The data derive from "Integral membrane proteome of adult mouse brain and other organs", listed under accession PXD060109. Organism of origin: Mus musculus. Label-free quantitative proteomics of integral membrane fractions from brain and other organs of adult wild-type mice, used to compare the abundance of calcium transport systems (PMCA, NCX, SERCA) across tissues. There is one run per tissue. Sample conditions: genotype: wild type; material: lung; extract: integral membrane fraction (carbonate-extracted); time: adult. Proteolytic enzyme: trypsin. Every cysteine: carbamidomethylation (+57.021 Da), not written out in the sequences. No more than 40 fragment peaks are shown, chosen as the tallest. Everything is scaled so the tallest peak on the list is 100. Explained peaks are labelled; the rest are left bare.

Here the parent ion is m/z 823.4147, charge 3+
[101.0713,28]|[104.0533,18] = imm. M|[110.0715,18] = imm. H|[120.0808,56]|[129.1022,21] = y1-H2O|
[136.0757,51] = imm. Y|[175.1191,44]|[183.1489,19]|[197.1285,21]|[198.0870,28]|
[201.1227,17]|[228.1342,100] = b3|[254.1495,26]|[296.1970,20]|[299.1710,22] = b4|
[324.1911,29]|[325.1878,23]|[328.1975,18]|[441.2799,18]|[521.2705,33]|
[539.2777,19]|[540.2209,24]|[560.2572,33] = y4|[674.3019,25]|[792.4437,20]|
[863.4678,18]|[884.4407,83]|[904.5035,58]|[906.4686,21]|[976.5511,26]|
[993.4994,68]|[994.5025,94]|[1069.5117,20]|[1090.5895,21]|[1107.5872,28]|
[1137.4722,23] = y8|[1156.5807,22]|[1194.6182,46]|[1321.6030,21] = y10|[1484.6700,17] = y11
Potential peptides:
  GGLAGLTLTSLYALYNNWEHM(+15.99)K (confidence 90%)
PTMs: oxidation on M21
Monoisotopic mass: 2467.2206 Da
Error: +0.7 ppm
Matched intensity: 25%
Bond coverage: 6 of 21
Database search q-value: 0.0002
From protein: Mitochondrial import inner membrane translocase subunit TIM23 (Timm23, Q9CXU4)
Position in protein: 180-201
Species: Mus musculus
Precursor neutral mass: 2467.222 Da